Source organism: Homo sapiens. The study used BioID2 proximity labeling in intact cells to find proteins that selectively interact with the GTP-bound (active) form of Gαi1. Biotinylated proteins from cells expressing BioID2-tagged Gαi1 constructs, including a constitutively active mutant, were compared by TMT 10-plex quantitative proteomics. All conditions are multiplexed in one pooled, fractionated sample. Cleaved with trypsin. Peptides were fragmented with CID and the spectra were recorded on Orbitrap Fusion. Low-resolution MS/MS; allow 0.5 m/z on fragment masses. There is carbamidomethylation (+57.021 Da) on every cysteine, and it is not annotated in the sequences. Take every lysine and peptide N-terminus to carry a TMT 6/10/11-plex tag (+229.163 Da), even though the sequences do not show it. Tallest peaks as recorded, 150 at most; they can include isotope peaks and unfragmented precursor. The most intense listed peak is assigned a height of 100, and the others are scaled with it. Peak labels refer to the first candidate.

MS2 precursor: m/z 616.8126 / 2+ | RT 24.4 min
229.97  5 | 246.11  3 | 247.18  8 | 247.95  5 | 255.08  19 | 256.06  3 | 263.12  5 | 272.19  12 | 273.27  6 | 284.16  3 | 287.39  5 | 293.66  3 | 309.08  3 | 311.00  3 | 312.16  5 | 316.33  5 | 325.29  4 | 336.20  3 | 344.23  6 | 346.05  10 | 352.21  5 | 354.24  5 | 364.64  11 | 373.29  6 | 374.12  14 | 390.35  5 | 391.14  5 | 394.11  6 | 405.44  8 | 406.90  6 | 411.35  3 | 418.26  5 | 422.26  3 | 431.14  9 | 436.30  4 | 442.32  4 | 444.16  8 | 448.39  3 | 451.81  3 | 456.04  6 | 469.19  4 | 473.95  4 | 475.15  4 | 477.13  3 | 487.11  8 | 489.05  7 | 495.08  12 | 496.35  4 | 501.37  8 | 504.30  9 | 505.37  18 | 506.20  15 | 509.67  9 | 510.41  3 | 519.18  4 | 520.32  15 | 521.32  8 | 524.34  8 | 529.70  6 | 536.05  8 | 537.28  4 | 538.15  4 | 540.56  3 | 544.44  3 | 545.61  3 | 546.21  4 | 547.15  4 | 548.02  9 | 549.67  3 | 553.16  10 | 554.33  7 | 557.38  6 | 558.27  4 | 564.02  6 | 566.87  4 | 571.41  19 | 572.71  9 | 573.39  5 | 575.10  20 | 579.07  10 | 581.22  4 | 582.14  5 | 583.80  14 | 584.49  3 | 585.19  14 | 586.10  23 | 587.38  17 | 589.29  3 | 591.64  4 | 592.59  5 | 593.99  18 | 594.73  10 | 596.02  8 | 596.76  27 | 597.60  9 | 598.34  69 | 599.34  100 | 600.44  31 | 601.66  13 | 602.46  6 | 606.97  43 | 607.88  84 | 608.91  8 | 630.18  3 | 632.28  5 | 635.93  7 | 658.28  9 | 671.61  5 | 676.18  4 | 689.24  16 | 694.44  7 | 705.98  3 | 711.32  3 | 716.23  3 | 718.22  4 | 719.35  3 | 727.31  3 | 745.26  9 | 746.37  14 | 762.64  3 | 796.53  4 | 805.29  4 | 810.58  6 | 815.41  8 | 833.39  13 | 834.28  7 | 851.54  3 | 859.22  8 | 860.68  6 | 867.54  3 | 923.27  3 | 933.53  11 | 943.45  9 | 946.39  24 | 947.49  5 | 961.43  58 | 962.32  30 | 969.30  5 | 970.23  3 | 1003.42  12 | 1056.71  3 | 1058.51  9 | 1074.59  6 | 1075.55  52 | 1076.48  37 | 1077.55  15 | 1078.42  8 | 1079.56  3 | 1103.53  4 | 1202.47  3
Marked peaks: {"272.19": "y2 +PR", "487.11": "y4 +SQ", "658.28": "y7 +GGG", "745.26": "y8 +S", "859.22": "y10 +GG", "946.39": "y11 +S", "374.12": "b2 +GS", "431.14": "b3 +G", "575.10": "b5 +GS", "632.28": "b6 +G", "689.24": "b7 +G", "746.37": "b8 +G", "833.39": "b9 +S", "961.43": "b10 +Q", "1058.51": "b11 +P", "255.08": "y2-NH3", "469.19": "y4-H2O", "727.31": "y8-H2O", "943.45": "b10-H2O", "346.05": "a2", "607.88": "parent-H2O^2+", "834.28": "b9 iso1", "947.49": "y11 iso1", "962.32": "b10 iso1"}
Likeliest peptide: GSGGSGGGSQPR
Confidence in the match: 0.99
Mods: only the fixed ones | Chemical formula: C45[13C]4H82N17[15N]O19 | Calculated mass: 1231.6108 Da | Precursor error: -0.1 ppm | Share of listed intensity explained: 26% | Bond coverage: 11 of 11 | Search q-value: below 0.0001 | Protein match: Homeobox protein cut-like 1 (CUX1, P39880) | Taxon: Homo sapiens | Order not shown by the fragments: none